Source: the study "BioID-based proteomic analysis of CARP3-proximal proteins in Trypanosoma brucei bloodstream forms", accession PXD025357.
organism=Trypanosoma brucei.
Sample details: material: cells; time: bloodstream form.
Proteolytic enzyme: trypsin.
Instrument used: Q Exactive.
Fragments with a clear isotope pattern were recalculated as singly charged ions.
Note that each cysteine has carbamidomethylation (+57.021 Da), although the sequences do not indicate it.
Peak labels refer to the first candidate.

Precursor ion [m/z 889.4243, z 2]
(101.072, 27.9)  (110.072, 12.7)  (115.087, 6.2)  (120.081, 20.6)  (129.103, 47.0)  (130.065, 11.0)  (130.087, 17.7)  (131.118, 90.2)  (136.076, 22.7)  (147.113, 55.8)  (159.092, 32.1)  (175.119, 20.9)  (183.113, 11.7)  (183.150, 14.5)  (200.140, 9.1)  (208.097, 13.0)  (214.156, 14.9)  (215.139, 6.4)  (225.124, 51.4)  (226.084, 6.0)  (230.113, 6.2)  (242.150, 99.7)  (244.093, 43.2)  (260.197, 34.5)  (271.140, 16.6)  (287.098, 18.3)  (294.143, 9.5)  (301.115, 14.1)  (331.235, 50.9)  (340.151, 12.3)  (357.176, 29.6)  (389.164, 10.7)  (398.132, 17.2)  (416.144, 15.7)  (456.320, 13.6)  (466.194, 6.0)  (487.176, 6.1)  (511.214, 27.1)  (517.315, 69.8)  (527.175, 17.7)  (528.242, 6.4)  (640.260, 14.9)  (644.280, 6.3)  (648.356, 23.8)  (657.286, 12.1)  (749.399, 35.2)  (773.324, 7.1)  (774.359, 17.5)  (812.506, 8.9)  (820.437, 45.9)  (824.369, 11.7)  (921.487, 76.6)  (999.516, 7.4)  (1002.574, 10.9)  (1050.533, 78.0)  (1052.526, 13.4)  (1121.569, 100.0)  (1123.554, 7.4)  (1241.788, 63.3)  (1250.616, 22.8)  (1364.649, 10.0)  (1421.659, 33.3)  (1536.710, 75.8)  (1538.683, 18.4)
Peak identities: 147.113 is y1, 260.197 is y2, 331.235 is y3, 517.315 is y4, 648.356 is y5, 749.399 is y6, 820.437 is y7, 921.487 is y8, 1050.533 is y9, 1121.569 is y10, 1250.616 is y11, 1364.649 is y12, 1536.710 is y14, 242.150 is b2, 357.176 is b3, 528.242 is b5, 657.286 is b6, 129.103 is y1-H2O, 130.087 is y1-NH3, 824.369 is y15-NH3 2+, 225.124 is b2-NH3, 340.151 is b3-NH3, 511.214 is b5-NH3, 640.260 is b6-NH3, 214.156 is a2, 244.093 is int(QD), 287.098 is int(DGN), 301.115 is int(QDG), 389.164 is int(MWA), 416.144 is int(DGNE), 101.072 is Imm-Q, 159.092 is Imm-W
Interpretation: LQDGNEAETATMWAIK
Assignment confidence: confident
Alternative assignments: none
Theoretical neutral mass: 1776.8352 Da
Cleavages seen: 14 of 15
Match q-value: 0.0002
From protein: 9,11-endoperoxide prostaglandin H2 reductase (Q9GV41)
Position in protein: 25-40
Residues the ladder does not order: L1-Q2